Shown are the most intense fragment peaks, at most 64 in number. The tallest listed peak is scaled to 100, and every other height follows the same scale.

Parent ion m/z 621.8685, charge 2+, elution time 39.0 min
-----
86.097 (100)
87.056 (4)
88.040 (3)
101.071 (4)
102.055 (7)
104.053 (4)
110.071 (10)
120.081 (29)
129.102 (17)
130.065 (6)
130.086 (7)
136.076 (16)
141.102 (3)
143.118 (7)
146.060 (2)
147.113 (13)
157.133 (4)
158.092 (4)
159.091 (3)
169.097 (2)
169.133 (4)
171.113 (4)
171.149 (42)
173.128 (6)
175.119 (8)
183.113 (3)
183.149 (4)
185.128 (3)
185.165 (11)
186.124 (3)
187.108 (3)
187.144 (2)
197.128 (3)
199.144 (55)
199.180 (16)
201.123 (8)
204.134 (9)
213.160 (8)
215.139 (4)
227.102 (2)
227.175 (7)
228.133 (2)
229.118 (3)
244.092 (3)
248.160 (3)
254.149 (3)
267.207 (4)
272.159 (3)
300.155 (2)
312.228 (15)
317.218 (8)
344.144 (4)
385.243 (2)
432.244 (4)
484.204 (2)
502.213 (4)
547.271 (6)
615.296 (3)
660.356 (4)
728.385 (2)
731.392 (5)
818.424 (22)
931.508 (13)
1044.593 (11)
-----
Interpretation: VVILSAIDN[+0.9840]LGK
Confidence in the match: confident, 99%
Runners-up: none in contention
Chemical formula: C56H99N13O18
Precursor error: -0.5 ppm
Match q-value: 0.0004
Species: Acetivibrio thermocellus
Stretches of unproven order: none
Marked peaks: 86.097 (immonium L/I), 199.144 (b2), 171.149 (a2), 818.424 (y8), 129.102 (y1-H2O), 199.180 (IL-CO internal), 312.228 (b3), 931.508 (y9), 147.113 (y1), 185.165 (VI-CO internal), 1044.593 (y10), 204.134 (y2), 213.160 (VI internal), 317.218 (y3), 201.123 (LS internal), 227.175 (IL internal), 130.086 (y1-NH3), 143.118 (LG-CO internal), 547.271 (y5), 173.128 (LS-CO internal), 731.392 (y7), 171.113 (LG internal), 432.244 (y4), 344.144 (IDN[+0.9840] internal), 660.356 (y6), 157.133 (AI-CO internal), 183.113 (LS-H2O internal), 186.124 (y2-H2O), 229.118 (ID internal), 185.128 (AI internal), 187.108 (y2-NH3), 254.149 (LSA-H2O internal), 272.159 (LSA internal), 88.040 (immonium D), 385.243 (ILSA internal), 300.155 (AID internal)

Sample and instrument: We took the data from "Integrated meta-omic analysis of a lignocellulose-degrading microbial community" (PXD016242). The sample: organism: SEM1b microbial consortium (Ruminiclostridium thermocellum, Coprothermobacter proteolyticus, Methanothermobacter thermautotrophicus and others); material: cells from culture; medium: spruce cellulose medium; time: 13 h. Peptides were generated by digestion with trypsin. The peptide ions were fragmented by HCD; the mass spectrometer was Q Exactive.